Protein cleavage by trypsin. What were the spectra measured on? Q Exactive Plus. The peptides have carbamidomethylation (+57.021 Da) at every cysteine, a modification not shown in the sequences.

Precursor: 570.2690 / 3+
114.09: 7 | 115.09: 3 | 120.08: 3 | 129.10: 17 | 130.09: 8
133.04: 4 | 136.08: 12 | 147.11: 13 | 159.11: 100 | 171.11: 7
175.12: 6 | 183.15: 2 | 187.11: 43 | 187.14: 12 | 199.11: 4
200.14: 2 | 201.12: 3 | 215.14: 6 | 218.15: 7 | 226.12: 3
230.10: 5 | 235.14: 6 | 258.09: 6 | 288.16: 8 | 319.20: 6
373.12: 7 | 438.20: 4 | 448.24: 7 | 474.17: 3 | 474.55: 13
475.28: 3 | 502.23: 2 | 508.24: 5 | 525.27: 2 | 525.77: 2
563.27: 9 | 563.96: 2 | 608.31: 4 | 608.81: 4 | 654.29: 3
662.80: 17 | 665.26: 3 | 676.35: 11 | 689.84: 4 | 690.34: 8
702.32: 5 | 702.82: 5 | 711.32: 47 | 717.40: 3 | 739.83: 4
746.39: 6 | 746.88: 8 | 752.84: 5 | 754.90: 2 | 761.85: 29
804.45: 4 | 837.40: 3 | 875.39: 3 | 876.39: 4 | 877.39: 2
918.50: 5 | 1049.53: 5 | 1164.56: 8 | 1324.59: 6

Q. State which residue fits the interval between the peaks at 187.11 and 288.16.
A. A gap of 101.05 fits threonine (T), residue mass 101.05.

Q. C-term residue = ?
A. Lysine [K].

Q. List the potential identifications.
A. SVTPCDMNKLDETAK [99%]

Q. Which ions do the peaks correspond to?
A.
  159.11 a2
  711.32 y12++
  187.11 b2
  761.85 y13++
  129.10 y1-H2O
  662.80 y11++
  474.55 y12+++
  147.11 y1
  676.35 y6
  563.27 y5
  130.09 y1-NH3
  288.16 b3
  1164.56 y10
  373.12 internal-PCD
  448.24 y4
  218.15 y2
  171.11 internal-TP-CO
  319.20 y3
  258.09 internal-PC
  1324.59 y11
  918.50 y8
  702.82 y12-NH3++
  230.10 internal-PC-CO
  1049.53 y9
  508.24 y13+++
  702.32 y12-H2O++
  752.84 y13-H2O++
  199.11 internal-TP
  133.04 immonium C(cam)
  804.45 y7
  654.29 y11-NH3++
  201.12 y2-NH3
  474.17 internal-TPCD
  200.14 y2-H2O
  525.27 y9++